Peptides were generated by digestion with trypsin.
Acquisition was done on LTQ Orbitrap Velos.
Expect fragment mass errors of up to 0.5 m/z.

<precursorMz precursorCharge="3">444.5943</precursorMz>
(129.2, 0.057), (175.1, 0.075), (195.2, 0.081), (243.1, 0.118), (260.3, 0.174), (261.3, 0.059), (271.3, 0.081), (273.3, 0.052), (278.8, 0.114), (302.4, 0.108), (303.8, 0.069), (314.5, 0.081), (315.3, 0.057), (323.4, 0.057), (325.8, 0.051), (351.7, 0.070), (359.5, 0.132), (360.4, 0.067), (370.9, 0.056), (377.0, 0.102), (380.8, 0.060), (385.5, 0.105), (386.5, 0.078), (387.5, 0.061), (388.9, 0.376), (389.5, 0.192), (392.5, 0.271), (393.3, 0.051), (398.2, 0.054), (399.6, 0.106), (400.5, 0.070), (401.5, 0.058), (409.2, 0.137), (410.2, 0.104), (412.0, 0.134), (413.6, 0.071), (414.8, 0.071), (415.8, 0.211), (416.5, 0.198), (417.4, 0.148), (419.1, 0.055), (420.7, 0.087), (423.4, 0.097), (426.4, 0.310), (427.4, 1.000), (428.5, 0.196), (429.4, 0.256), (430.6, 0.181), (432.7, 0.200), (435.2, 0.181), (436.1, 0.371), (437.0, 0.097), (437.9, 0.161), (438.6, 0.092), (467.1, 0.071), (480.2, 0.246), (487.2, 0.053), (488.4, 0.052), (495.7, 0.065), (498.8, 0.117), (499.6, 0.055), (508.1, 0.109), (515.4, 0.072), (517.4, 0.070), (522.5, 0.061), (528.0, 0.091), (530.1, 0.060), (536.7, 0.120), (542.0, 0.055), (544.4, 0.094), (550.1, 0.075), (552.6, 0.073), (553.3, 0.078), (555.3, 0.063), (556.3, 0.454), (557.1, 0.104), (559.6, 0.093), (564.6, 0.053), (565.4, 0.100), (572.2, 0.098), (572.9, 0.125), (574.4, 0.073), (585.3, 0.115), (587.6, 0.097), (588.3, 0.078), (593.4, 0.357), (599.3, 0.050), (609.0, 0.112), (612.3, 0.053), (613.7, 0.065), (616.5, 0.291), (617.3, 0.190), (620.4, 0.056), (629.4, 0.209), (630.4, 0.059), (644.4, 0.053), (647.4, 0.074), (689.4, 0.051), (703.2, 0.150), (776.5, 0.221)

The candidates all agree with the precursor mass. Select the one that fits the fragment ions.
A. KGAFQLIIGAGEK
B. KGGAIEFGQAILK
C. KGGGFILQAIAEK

The answer is KGGAIEFGQAILK, option B. Compare the matched b and y ions: 6 for A, 17 for B and 5 for C.

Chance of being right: 99%
Annotated peaks: 243.1 [b3+], 260.3 [y2+], 278.8 [b6++], 388.9 [y7++], 426.4 [y4-H2O+], 427.4 [b5+], 428.5 [b5+ isotope], 480.2 [b10++], 556.3 [b6+], 557.1 [b6+ isotope], 572.2 [y5+], 593.4 [b12++], 629.4 [y6+], 630.4 [y6+ isotope], 776.5 [y7+]